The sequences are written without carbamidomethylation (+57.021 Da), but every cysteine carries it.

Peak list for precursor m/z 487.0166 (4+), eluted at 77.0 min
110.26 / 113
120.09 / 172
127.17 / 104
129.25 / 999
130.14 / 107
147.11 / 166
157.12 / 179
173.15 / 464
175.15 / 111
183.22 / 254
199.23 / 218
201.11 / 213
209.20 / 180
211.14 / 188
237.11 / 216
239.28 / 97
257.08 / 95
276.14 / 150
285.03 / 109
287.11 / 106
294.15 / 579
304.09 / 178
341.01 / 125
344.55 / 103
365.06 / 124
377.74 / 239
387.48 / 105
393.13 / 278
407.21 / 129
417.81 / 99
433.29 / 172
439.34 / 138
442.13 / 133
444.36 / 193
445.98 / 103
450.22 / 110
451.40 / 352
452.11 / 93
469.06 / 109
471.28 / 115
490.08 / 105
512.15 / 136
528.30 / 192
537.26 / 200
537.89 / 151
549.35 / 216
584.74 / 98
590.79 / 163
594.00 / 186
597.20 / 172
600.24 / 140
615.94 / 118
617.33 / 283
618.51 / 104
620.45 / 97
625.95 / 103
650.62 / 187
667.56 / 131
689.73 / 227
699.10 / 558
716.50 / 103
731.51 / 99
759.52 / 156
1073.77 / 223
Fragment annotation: y1 at 147.11, y5 at 617.33, y6^2 at 377.74, y7^2 at 451.40, y9^2 at 537.26, y10^2 at 594.00, y11^2 at 650.62, y12^2 at 699.10, b1 at 157.12, b4 at 450.22, b5 at 549.35, b7 at 759.52, a1 or y1-18 at 129.25, immonium H at 110.26, immonium F at 120.09, y5 13C at 618.51
Top hit: [Carbamyl]-IGVHVPLIGDFHYIGHK [0.75]
Measured neutral mass: 1944.037 Da

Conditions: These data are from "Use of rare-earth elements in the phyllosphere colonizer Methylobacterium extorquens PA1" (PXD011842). The sample under study is from Methylorubrum extorquens PA1. Conditions of this sample: strain: PA1; material: bacterial cells. Protein cleavage by trypsin. Data were collected with HCD fragmentation on Orbitrap Fusion. Expect fragment mass errors of up to 0.5 m/z.